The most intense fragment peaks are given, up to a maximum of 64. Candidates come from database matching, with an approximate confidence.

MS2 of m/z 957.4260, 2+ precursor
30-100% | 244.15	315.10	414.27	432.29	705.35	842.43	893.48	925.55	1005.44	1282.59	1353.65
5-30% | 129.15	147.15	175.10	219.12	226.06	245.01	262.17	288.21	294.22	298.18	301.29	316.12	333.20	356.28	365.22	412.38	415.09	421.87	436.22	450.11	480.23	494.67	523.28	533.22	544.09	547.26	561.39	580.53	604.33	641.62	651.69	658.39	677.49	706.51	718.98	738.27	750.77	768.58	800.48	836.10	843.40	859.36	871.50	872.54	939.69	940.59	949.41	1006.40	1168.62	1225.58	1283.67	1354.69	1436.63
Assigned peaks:
| m/z | ion |
|---|---|
| 315.10 | b3 |
| 244.15 | b2 |
| 432.29 | y4 |
| 1282.59 | y12 |
| 1005.44 | y9 |
| 705.35 | y7 |
| 842.43 | y8 |
| 414.27 | b4 |
| 1353.65 | y13 |
| 604.33 | y6 |
| 175.10 | y1 |
| 333.20 | y3 |
| 1225.58 | y11 |
| 1283.67 | y12 isotope |
| 836.10 | y16++ |
| 800.48 | y15++ |
| 262.17 | y2 |
| 843.40 | y8 isotope |
| 1168.62 | y10 |
| 750.77 | y14++ |
| 226.06 | b2-H2O |
| 547.26 | y5 |
| 1354.69 | y13 isotope |
| 677.49 | y13++ |
| 415.09 | b4 isotope |
| 561.39 | b5 |
| 298.18 | b3-NH3 |
| 706.51 | y7 isotope |
| 533.22 | a5 |
| 1006.40 | y9 isotope |
Potential peptides:
* NEAVM[+15.9949]AGGYYHTGDVASR (confidence 99%)
Modified residues: oxidation on M5; Formula: C80H120N24O29S; Calculated mass: 1912.8374 Da; Cleavages seen: 16 of 17; Protein: AMP-dependent synthetase and ligase (MSMEG_5650, A0R3Z5); Residues: 410-427; Precursor neutral mass: 1912.837 Da; Residues whose order the peaks leave open: N1-E2

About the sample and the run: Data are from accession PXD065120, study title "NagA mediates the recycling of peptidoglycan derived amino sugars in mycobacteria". The biological material was derived from Mycolicibacterium smegmatis. Experimental condition: material: whole cells; medium: Middlebrook 7H9; time: mid-exponential phase (OD600 0.8); genotype: nagA deletion mutant. The sample was digested using trypsin. Spectra were acquired on Orbitrap Fusion. Fragment m/z values are accurate only to about 0.5.